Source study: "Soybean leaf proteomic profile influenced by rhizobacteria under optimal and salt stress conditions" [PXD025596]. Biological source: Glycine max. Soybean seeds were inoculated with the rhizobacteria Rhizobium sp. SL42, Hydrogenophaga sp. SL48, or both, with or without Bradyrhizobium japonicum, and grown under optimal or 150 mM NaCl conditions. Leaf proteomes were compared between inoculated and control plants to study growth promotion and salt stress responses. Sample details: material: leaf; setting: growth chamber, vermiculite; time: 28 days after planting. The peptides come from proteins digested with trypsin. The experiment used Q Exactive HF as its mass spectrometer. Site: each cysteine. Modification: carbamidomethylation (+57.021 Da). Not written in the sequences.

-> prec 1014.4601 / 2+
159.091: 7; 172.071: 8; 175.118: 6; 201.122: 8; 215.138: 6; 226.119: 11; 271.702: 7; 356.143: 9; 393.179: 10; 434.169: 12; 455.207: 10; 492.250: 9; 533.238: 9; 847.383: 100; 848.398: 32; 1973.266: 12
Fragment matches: 393.179 is y3 +MDK | 492.250 is y4 +V | 847.383 is y7 +PEE | 172.071 is b2 +GN | 434.169 is b4 +FD | 533.238 is b5 +V | 201.122 is internal SI | 356.143 is internal PEE | 159.091 is immonium W
Peptide matches:
  GNFDVFDWSIPEEVMDK [90%]
Mods: none
Chemical formula: C92H130N20O30S
Calculated mass: 2026.8982 Da
Matched intensity: 67%
Bonds covered: 6 of 16
Organism: Glycine max
Precursor neutral mass: 2026.906 Da